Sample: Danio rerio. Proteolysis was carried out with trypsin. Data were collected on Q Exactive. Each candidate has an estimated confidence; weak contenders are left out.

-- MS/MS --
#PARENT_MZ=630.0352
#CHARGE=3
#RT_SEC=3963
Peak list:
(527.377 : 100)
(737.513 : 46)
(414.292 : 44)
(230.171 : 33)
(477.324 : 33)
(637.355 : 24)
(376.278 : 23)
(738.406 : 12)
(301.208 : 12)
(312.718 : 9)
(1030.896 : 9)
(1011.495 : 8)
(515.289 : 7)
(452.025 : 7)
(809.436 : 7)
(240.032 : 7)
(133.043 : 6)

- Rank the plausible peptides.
  (tmt)-ALLPIVDQATC(cam)TK(tmt)
Est. probability: 99%

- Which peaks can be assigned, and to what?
  376.278 -> y1, 477.324 -> y2, 637.355 -> y3, 738.406 -> y4, 809.436 -> y5, 301.208 -> b1, 414.292 -> b2, 527.377 -> b3, 737.513 -> b5, 133.043 -> imm C(cam), 230.171 -> cleaved tag

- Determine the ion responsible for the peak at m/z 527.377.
  The annotation at m/z 527.377 is b3, which stands for the first 3 residues (ALL), charge 1+.

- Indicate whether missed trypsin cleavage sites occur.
  There are none.

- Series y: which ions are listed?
  y1, y2, y3, y4 and y5.

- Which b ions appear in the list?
  b1, b2, b3 and b5.